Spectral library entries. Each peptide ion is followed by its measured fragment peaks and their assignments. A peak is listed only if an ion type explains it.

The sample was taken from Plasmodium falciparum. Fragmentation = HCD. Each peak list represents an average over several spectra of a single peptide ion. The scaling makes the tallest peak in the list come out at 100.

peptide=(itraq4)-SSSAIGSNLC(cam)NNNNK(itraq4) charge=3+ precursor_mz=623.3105
133.04 ... 18 [immonium C(cam)]
145.11 ... 30 [whole tag]
291.22 ... 59 [y(1)]
405.26 ... 39 [y(2)]
406.21 ... 17 [b(3)]
459.24 ... 32 [b(4)-H2O]
477.25 ... 100 [b(4)]
519.30 ... 25 [y(3)]
590.33 ... 60 [b(5)]
633.35 ... 21 [y(4)]
647.35 ... 34 [b(6)]
716.38 ... 20 [b(7)-H2O]
730.37 ... 21 [y(5)-NH3]
747.39 ... 30 [y(5)]
830.41 ... 20 [b(8)-H2O]
848.43 ... 38 [b(8)]
890.40 ... 20 [y(6)-NH3]
907.42 ... 28 [y(6)]
Estimated confidence: 0.99

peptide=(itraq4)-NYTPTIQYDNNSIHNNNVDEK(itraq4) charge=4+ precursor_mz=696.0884
101.07 ... 14 [immonium Q]
110.07 ... 46 [immonium H]
136.08 ... 86 [immonium Y]
145.11 ... 22 [whole tag]
184.07 ... 15 [internal-NS-H2O]
202.08 ... 13 [internal-NS]
229.09 ... 28 [internal-NN]
230.08 ... 17 [internal-DN]
259.15 ... 19 [b(1)]
291.22 ... 100 [y(1)]
402.25 ... 21 [y(2)-H2O]
420.26 ... 56 [y(2)]
422.22 ... 16 [b(2)]
479.24 ... 13 [internal-IHNN]
505.26 ... 39 [b(3)-H2O]
523.27 ... 49 [b(3)]
535.29 ... 30 [y(3)]
557.28 ... 15 [y(8)^2]
703.36 ... 51 [b(5)-H2O]
721.37 ... 48 [b(5)]
976.49 ... 16 [y(7)]
1113.55 ... 14 [y(8)]
Estimated confidence: 0.99

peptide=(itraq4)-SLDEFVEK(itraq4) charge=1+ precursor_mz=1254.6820
145.11 ... 18 [whole tag]
204.15 ... 6 [a(1)]
229.12 ... 2 [internal-LD]
232.14 ... 19 [b(1)]
245.08 ... 4 [internal-DE]
277.12 ... 2 [internal-EF]
291.21 ... 24 [y(1)]
317.23 ... 4 [a(2)]
345.22 ... 9 [b(2)]
358.16 ... 2 [internal-LDE]
392.14 ... 2 [internal-DEF]
402.25 ... 7 [y(2)-H2O]
420.26 ... 24 [y(2)]
460.25 ... 98 [b(3)]
519.33 ... 15 [y(3)]
561.30 ... 17 [a(4)]
571.29 ... 3 [b(4)-H2O]
589.29 ... 100 [b(4)]
666.39 ... 13 [y(4)]
708.37 ... 26 [a(5)]
718.35 ... 4 [b(5)-H2O]
736.36 ... 38 [b(5)]
777.43 ... 5 [y(5)-H2O]
795.44 ... 9 [y(5)]
807.44 ... 3 [a(6)]
835.43 ... 7 [b(6)]
910.46 ... 3 [y(6)]
964.48 ... 2 [b(7)]
1023.55 ... 2 [y(7)]
Estimated confidence: 0.99